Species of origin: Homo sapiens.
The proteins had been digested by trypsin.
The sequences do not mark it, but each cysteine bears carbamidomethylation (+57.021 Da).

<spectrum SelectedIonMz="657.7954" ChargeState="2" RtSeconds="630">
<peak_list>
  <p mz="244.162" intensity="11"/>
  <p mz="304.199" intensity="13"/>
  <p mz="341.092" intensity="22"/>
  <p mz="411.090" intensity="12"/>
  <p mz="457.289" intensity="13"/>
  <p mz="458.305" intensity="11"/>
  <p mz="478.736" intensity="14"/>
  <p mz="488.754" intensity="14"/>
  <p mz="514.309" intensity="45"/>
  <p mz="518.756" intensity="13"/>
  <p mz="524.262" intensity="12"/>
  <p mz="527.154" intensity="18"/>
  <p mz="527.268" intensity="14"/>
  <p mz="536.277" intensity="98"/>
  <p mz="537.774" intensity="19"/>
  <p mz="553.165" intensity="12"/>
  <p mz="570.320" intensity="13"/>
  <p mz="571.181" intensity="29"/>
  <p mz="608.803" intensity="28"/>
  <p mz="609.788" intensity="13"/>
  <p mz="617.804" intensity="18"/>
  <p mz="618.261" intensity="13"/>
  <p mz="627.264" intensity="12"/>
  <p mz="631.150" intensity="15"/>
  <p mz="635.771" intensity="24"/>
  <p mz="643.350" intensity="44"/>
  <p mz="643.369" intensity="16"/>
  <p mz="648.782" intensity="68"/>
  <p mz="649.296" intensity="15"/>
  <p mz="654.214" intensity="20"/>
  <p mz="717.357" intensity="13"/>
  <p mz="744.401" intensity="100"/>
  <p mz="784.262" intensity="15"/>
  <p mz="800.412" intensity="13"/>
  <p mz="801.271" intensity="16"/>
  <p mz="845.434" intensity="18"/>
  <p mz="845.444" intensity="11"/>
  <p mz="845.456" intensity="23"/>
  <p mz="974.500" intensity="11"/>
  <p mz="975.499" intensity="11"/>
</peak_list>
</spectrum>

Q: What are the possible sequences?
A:
1. Y[Phospho]PETTEGGRPK	99%

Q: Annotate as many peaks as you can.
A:
| m/z | ion |
|---|---|
| 244.162 | y2 |
| 341.092 | b2 |
| 457.289 | y4 |
| 514.309 | y5 |
| 527.268 | y10-H2O++ |
| 536.277 | y10++ |
| 553.165 | b4-H2O |
| 571.181 | b4 |
| 608.803 | p-H3PO4++ |
| 643.350 | y6 |
| 648.782 | p-H2O++ |
| 654.214 | b5-H2O |
| 744.401 | y7 |
| 801.271 | b6 |
| 845.444 | y8 |
| 974.500 | y9 |
| 975.499 | y9 isotope |

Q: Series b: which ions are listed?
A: b2, b4 and b6.

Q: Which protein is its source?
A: DNA-directed RNA polymerase II subunit RPB1 (POLR2A, P24928), residues 43 to 53.